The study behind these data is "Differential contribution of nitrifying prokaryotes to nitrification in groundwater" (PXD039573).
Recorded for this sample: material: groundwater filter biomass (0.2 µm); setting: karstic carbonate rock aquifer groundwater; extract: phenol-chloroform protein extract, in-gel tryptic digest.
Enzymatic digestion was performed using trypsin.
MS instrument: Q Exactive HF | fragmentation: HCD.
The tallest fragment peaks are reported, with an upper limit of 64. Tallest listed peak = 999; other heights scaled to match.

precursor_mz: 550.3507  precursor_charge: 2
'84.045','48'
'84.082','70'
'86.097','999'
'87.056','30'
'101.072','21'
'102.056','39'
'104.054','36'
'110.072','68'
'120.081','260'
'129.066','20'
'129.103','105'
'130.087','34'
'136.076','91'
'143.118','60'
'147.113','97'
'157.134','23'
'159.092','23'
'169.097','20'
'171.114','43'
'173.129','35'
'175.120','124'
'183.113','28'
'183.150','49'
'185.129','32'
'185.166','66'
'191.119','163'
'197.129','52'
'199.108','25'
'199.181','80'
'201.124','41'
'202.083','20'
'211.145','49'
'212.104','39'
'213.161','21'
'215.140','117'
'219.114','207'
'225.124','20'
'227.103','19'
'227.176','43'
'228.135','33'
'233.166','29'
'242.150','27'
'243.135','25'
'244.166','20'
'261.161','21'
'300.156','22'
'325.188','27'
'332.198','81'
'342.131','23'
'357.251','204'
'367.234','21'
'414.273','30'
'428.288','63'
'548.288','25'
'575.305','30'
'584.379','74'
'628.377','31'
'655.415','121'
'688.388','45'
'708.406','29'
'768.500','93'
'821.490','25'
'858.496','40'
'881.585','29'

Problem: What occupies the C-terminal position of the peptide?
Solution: K = lysine.

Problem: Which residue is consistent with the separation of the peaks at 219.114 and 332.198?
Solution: Gap 113.084: leucine or isoleucine (L/I), residue mass 113.084.

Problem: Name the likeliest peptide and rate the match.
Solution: AFILAGVAPLK (0.99)

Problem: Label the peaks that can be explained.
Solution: {"y1": 147.11, "y3": 357.25, "y4": 428.29, "y6": 584.38, "y7": 655.42, "y8": 768.50, "y9": 881.59, "b2": 219.11, "b3": 332.20, "y1-H2O": 129.10, "y1-NH3": 130.09, "a2": 191.12, "internal AG-CO": 101.07, "internal AG": 129.07, "internal VA-CO": 143.12, "internal LA-CO": 157.13, "internal AP": 169.10, "internal VA": 171.11, "internal PL-CO": 183.15, "internal LA": 185.13, "internal IL-CO": 199.18, "internal PL": 211.15, "internal IL": 227.18, "internal AGV": 228.14, "internal FI-CO": 233.17, "internal LAG": 242.15, "internal FI": 261.16, "internal GVAP": 325.19, "imm(K-NH3)": 84.08, "imm(L/I)": 86.10, "imm(F)": 120.08}

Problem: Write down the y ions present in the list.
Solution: y1, y3, y4, y6, y7, y8 and y9.

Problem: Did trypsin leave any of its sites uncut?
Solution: No, none.

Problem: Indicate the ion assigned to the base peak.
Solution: m/z 86.097 is labelled imm(L/I), which refers to the immonium ion of leucine or isoleucine.

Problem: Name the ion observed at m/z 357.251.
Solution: You are looking at y3 at m/z 357.251, which corresponds to the last 3 residues (PLK), charge 1+.